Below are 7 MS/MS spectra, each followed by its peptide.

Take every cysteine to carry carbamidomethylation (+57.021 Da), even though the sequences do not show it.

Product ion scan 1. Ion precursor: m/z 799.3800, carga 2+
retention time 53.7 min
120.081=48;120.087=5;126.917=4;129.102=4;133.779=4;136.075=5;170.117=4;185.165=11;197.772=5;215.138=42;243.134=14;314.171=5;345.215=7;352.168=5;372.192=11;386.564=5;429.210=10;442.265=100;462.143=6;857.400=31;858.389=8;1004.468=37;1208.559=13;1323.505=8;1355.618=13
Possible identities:
1. EIFGFFNDGEPPTK | 90%
Peak identities:
442.265 y4
120.081 immonium F
215.138 a2
1004.468 y9
857.400 y8
243.134 b2
1208.559 y11
1355.618 y12
372.192 b3-H2O
345.215 y3
352.168 int FGF
129.102 y1-H2O

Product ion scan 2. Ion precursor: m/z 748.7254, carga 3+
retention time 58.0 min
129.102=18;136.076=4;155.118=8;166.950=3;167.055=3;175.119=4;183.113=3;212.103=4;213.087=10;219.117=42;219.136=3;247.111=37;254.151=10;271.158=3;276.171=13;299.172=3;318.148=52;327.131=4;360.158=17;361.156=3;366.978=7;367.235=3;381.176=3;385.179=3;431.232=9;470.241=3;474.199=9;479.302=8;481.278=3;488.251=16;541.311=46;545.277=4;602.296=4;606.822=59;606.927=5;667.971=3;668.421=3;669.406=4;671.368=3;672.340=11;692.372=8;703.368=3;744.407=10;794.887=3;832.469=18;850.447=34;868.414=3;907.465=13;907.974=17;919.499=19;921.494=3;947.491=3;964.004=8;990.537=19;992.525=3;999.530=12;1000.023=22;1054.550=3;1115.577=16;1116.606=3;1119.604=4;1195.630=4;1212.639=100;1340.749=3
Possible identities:
1. M[Oxidation]VALNPDFKPPADYKPPATR | 99%
Peak identities:
1212.639 y11
606.822 y11++
318.148 b3
541.311 y5
219.117 a2
247.111 b2
850.447 y15++
1000.023 y18++ isotope
832.469 y7
360.158 int PDF
907.974 y16++ isotope
488.251 int PDFK
1115.577 y10
276.171 y2
907.465 y16++
999.530 y18++
672.340 int PPADYK
254.151 b3-CH4SO
744.407 y13++
213.087 int PD
474.199 int NPDF
431.232 b4
964.004 y17++
545.277 b5
669.406 y6
136.076 immonium Y
212.103 int NP
175.119 y1
327.131 int NPD
381.176 int PPAD
271.158 y5++
1340.749 y12
183.113 b2-CH4SO
481.278 b5-CH4SO
367.235 b4-CH4SO
947.491 y8
299.172 int ALN

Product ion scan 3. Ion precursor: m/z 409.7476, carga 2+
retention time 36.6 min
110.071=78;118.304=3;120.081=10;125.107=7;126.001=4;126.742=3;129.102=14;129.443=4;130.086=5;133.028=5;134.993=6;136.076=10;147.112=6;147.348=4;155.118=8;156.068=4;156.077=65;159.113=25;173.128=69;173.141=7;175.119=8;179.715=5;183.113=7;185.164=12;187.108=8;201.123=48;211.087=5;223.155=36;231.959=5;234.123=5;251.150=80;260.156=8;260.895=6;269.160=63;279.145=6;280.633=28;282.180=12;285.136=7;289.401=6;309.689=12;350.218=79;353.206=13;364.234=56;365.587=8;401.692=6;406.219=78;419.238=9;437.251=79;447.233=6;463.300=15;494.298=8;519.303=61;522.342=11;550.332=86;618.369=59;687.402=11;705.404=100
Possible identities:
1. LSVLHIH | 99%
Peak identities:
705.404 y6
550.332 b5
251.150 y2-H2O
437.251 int SVLH
350.218 int VLH
110.071 immonium H
406.219 y3
173.128 a2
156.077 y1
269.160 y2
519.303 y4
618.369 y5
364.234 int LHI
201.123 b2
159.113 int SV-CO
463.300 int VLHI
353.206 y6++
282.180 b3-H2O
309.689 y5++
522.342 a5
187.108 int SV
260.156 y4++
183.113 b2-H2O

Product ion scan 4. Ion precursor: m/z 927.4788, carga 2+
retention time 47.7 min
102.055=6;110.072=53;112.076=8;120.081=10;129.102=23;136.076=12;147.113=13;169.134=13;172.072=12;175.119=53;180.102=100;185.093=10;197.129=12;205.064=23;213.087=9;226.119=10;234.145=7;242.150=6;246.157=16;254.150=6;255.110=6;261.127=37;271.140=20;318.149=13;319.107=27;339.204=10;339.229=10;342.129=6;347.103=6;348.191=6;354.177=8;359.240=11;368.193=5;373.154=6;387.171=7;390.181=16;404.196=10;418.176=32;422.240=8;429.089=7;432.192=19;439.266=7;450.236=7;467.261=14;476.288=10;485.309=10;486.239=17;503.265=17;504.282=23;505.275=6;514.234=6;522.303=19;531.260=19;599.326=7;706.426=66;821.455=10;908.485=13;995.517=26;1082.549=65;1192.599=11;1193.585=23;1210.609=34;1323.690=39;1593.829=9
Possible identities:
1. IM[Oxidation]GNVLQSSSDAIYLAR | 99%
Peak identities:
706.426 y6
1082.549 y10
175.119 y1
1323.690 y12
261.127 b2
1210.609 y11
418.176 int M[Oxidation]GNV
319.107 int M[Oxidation]GN
995.517 y9
205.064 int M[Oxidation]G
1193.585 y11-NH3
271.140 int GNV
522.303 y4
531.260 b5
432.192 b4
503.265 a5
246.157 y2
467.261 b5-CH4SO
908.485 y8
318.149 b3
136.076 immonium Y
197.129 b2-CH4SO
172.072 int GN
359.240 y3
1192.599 y11-H2O
404.196 a4
821.455 y7
1593.829 y15
254.150 b3-CH4SO
505.275 y4-NH3
242.150 int LQ
514.234 b5-NH3
348.191 int AIY
368.193 b4-CH4SO

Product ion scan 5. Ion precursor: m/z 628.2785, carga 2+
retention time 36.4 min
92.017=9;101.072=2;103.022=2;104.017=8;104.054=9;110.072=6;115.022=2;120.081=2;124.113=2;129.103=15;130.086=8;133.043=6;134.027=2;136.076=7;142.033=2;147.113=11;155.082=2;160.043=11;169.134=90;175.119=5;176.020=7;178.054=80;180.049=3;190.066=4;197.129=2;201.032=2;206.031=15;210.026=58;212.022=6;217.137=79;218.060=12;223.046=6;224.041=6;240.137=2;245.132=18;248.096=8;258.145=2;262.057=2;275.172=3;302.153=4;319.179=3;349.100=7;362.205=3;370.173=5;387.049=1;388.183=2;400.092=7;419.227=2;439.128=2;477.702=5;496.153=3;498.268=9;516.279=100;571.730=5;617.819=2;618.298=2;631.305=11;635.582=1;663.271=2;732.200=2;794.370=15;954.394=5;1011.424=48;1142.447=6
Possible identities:
1. LMGCYDPGSQK | 99%
Peak identities:
516.279 y5
217.137 a2
1011.424 y9
245.132 b2
129.103 y1-H2O
794.370 y7
218.060 int GC
631.305 y6
147.113 y1
104.054 immonium M
498.268 y5-H2O
130.086 y1-NH3
136.076 immonium Y
349.100 int MGC
133.043 immonium C(cam)
1142.447 y10
370.173 int PGSQ
954.394 y8
477.702 y8++
571.730 y10++
302.153 b3
190.066 int GC-CO
275.172 y2
362.205 y3
496.153 int GCYD
419.227 y4
439.128 int CYD
155.082 int PG
101.072 immonium Q
258.145 y2-NH3

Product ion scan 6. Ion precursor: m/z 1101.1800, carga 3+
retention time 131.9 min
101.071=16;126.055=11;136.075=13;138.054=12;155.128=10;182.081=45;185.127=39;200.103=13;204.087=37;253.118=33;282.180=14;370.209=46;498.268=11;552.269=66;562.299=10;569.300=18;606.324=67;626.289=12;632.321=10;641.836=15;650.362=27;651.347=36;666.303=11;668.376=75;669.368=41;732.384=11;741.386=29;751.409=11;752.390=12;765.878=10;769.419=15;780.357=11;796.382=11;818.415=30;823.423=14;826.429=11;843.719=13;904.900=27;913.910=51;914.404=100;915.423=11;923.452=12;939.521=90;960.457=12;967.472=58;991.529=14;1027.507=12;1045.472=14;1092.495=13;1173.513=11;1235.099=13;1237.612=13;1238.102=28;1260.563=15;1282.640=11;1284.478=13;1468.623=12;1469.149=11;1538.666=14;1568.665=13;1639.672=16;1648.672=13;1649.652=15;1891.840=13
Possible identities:
1. QLQQAVTGISNAAQATASDDASQHQGGGGGELAY | 99%
Peak identities:
939.521 b9
668.376 b6
552.269 y5
370.209 b3
182.081 y1
185.127 int LA
651.347 b6-NH3
253.118 y2
650.362 b6-H2O
569.300 b5
101.071 a1
769.419 b7
1260.563 y13
1045.472 y11
200.103 int QA
1648.672 y17
1891.840 y20
136.075 immonium Y
752.390 b7-NH3
826.429 b8
751.409 b7-H2O
666.303 y7
1173.513 y12
498.268 b4
780.357 y9

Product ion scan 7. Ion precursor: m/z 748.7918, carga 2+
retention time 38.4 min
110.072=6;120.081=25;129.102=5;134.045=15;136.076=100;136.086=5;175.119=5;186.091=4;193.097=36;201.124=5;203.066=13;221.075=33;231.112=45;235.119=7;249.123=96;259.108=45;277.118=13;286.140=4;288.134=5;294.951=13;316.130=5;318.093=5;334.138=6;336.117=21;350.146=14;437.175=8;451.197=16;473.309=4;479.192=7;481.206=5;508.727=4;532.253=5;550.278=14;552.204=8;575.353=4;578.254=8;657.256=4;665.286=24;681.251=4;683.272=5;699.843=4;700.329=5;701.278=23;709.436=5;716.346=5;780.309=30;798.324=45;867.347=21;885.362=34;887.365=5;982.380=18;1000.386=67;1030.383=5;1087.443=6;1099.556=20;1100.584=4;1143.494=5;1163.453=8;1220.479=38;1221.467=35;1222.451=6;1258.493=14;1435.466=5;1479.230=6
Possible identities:
1. EFGYDSPHDLDSD | 99%
Peak identities:
136.076 immonium Y
249.123 a2
1000.386 y9
798.324 y7
259.108 b2-H2O
1220.479 y11
885.362 y8
221.075 y2
780.309 y7-H2O
120.081 immonium F
665.286 int PHDLDS
701.278 y6
336.117 int GYD
867.347 y8-H2O
982.380 y9-H2O
134.045 y1
1258.493 b11-H2O
350.146 int PHD
203.066 y2-H2O
277.118 b2
437.175 int DSPH
1163.453 y10
578.254 int PHDLD
235.119 int PH
479.192 b4-H2O
334.138 b3
110.072 immonium H
1030.383 b9-H2O
683.272 y6-H2O
481.206 int HDLD
318.093 y3-H2O
316.130 b3-H2O
1143.494 b10-H2O
681.251 b6-H2O

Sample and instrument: Sample species: Homo sapiens. These are HCD spectra.